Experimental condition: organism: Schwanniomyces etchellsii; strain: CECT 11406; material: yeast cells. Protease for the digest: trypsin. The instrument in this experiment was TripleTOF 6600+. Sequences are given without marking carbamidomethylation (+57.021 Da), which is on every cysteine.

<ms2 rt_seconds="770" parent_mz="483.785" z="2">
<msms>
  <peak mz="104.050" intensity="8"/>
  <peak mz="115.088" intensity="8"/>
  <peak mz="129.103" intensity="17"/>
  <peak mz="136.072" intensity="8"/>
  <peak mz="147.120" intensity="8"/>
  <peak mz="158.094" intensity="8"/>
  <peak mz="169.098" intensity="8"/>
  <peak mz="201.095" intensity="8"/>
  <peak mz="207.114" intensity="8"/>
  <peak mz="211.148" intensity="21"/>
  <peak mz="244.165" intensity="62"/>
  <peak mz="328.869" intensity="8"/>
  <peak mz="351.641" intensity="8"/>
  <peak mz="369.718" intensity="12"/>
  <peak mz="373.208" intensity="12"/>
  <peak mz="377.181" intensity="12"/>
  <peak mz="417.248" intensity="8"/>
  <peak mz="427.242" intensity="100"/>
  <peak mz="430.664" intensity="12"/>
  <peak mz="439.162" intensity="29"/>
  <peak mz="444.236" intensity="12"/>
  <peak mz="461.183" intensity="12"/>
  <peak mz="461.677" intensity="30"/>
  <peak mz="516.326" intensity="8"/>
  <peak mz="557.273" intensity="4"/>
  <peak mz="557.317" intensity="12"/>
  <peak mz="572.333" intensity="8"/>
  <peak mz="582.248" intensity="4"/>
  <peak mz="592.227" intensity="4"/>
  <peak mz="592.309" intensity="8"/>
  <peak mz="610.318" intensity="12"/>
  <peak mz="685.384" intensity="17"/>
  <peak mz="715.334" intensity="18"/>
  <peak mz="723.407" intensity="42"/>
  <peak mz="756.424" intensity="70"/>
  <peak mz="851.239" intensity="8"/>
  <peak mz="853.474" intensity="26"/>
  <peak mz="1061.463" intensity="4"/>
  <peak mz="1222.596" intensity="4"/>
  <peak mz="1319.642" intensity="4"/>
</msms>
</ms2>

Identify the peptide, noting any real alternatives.
LPAQLAEPK
Reliability: high

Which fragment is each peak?
* 427.242 = y8²⁺
* 756.424 = y7
* 244.165 = y2
* 723.407 = b7
* 853.474 = y8
* 211.148 = b2
* 129.103 = y1-H2O
* 685.384 = y6
* 373.208 = y3
* 369.718 = y7-H2O²⁺
* 610.318 = internal-PAQLAE
* 169.098 = internal-PA

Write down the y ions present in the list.
y2, y3, y6, y7 and y8.

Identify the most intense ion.
The peak at m/z 427.242 is assigned to y8²⁺, which represents the last 8 residues (PAQLAEPK), charge 2+.